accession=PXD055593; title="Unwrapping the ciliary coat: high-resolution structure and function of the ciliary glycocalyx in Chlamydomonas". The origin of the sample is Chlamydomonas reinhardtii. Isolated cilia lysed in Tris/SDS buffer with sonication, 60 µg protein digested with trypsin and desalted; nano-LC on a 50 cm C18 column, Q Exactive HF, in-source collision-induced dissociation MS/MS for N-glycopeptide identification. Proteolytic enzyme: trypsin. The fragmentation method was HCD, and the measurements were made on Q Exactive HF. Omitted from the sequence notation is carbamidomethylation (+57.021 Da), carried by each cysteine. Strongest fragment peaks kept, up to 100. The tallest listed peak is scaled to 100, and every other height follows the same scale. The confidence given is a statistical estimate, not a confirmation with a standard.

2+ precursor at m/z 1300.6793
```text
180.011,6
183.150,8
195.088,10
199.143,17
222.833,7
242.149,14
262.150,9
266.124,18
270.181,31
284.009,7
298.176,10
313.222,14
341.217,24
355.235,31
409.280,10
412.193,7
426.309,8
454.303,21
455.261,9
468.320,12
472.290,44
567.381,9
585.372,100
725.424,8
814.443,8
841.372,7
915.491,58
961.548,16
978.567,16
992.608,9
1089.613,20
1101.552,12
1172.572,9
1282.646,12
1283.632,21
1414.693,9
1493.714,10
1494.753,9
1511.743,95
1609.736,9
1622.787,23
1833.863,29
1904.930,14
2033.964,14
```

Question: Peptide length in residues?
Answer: Number of residues: 26.

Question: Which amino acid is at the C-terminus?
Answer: Arginine [R].

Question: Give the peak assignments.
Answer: {"int. GH": 195.09, "b2": 199.14, "int. VAA": 242.15, "y2": 262.15, "int. HQ": 266.12, "b3": 270.18, "int. PLS": 298.18, "a4": 313.22, "b4": 341.22, "int. VAAL": 355.24, "a5": 426.31, "b5": 454.30, "y4-NH3": 455.26, "y4": 472.29, "b6": 567.38, "y5": 585.37, "y8": 814.44, "y9": 915.49, "b10": 961.55, "b11": 1089.61, "y11": 1101.55, "y13-H2O": 1282.65, "y13-NH3": 1283.63, "y14": 1414.69, "y15": 1511.74, "y16-NH3": 1622.79, "y18": 1833.86, "y19": 1904.93, "y20": 2033.96}

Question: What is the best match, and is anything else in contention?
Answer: VVAALLEAGHQPNQAADTGGDIPLSR
Reliability: 99%